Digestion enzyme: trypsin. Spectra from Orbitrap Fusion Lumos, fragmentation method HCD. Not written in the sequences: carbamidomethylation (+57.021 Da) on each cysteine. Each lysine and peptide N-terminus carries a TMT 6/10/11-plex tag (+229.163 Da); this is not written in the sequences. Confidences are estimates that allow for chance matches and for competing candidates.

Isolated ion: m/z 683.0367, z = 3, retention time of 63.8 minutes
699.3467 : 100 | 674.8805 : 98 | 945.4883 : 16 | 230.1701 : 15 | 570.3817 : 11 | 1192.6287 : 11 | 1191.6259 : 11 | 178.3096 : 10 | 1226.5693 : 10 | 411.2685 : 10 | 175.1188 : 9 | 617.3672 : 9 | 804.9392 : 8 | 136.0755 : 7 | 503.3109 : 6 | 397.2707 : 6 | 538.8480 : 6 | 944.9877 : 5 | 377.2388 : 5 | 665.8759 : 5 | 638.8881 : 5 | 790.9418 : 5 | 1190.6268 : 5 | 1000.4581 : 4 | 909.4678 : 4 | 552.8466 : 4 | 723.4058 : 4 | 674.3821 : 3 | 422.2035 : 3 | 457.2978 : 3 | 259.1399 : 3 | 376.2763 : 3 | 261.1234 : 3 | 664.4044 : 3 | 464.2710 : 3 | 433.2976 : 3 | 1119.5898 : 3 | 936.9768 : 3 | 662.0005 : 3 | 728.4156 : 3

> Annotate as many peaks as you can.
175.1188 is y1 +R; 699.3467 is y5; 1226.5693 is y10; 377.2388 is b1 +F; 464.2710 is b2 +S; 411.2685 is b3++ +K; 503.3109 is b5++ +PS; 552.8466 is b6++ +V; 617.3672 is b7++ +E; 674.8805 is b8++ +D; 723.4058 is b9++ +P; 804.9392 is b10++ +Y; 259.1399 is y2-NH3; 422.2035 is y3-NH3; 665.8759 is b8-H2O++; 261.1234 is int PY; 136.0755 is immonium Y; 230.1701 is whole tag

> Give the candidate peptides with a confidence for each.
FSKPSVEDPYYTR
How sure: 99%
Close rivals: none found

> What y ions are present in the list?
y1, y5 and y10.